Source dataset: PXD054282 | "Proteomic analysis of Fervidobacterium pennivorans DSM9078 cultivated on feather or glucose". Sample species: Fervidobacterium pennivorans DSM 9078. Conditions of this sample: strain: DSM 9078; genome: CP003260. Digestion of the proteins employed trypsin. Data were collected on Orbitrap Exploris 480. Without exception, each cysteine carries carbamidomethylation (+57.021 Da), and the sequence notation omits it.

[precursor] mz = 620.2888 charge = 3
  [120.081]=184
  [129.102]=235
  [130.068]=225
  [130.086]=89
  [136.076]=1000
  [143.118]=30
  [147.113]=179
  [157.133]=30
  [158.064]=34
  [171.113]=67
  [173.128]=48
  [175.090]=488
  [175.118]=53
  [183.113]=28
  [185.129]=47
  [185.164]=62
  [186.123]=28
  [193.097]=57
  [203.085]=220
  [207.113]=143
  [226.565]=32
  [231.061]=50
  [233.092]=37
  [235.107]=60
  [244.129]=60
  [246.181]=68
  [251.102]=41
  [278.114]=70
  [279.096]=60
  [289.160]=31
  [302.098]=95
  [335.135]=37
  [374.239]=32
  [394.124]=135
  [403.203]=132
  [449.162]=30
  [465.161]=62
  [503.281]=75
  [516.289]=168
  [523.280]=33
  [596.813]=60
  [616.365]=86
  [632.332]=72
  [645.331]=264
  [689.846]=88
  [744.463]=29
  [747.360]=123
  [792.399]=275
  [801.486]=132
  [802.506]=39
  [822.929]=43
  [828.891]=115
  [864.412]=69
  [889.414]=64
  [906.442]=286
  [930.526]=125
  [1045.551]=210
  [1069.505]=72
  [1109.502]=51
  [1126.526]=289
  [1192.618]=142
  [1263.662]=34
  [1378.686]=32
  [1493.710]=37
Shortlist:
- MAYDDAFDEGKIEQVK (0.99)
Molecular formula: C81H123N19O29S; Theoretical neutral mass: 1857.8455 Da; Error: -0.5 ppm; Protein's organism: Fervidobacterium pennivorans; Neutral mass: 1857.845 Da
Annotation:
  120.081 imm F
  129.102 y1-H2O
  130.086 y1-NH3
  136.076 imm Y
  147.113 y1
  175.090 a2
  186.123 internal GK
  203.085 b2
  207.113 internal AY-CO
  231.061 internal DD
  235.107 internal AY
  246.181 y2
  251.102 internal YD-CO
  279.096 internal YD
  302.098 internal DDA
  374.239 y3
  394.124 internal YDD
  465.161 internal AYDD
  503.281 y4
  523.280 y9²⁺
  596.813 y10²⁺
  616.365 y5
  632.332 y11²⁺
  689.846 y12²⁺
  744.463 y6
  747.360 y13²⁺
  801.486 y7
  828.891 y14²⁺
  864.412 y15²⁺
  930.526 y8
  1045.551 y9
  1192.618 y10
  1263.662 y11
  1378.686 y12
  1493.710 y13